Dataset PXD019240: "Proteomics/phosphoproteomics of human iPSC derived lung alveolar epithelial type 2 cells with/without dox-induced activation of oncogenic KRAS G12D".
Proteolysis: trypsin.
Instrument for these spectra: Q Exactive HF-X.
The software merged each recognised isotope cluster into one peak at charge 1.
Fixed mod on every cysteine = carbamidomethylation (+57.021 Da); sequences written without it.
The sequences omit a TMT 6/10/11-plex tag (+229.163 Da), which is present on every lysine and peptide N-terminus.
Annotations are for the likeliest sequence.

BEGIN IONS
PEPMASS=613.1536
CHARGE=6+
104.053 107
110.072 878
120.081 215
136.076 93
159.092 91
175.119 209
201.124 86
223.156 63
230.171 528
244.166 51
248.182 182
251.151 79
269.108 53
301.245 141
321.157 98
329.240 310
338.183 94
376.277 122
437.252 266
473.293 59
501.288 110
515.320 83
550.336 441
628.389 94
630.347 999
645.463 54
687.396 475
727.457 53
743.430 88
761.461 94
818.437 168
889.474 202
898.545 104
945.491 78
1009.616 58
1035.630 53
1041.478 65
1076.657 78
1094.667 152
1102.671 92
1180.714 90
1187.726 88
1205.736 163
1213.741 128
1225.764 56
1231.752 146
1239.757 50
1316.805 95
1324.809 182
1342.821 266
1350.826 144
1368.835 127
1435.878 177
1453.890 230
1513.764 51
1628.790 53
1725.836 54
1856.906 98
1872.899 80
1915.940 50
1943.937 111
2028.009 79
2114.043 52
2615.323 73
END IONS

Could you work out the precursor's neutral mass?
A neutral mass of 3672.878 Da follows from (m/z − 1.00728) × 6.

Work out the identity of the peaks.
{"175.119": "y(1)", "338.183": "y(2)", "437.252": "y(3)", "550.336": "y(4)", "687.396": "y(5)", "818.437": "y(6)", "889.474": "y(7)", "329.240": "b(1)", "515.320": "b(2)", "630.347": "b(3)", "743.430": "b(4)", "945.491": "b(6)", "2615.323": "b(18)", "321.157": "y(2)-NH3", "1513.764": "y(24)-H2O^2", "301.245": "a(1)", "201.124": "internal-LS", "223.156": "internal-HL-CO", "251.151": "internal-HL", "269.108": "internal-MH", "473.293": "internal-DK", "104.053": "immonium M", "110.072": "immonium H", "120.081": "immonium F", "136.076": "immonium Y", "159.092": "immonium W", "230.171": "whole tag"}

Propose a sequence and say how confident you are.
- VWDLSDIDKDGHLDRDEFAVAMHLVYR (confidence 99%)

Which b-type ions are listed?
b1, b2, b3, b4, b6 and b18.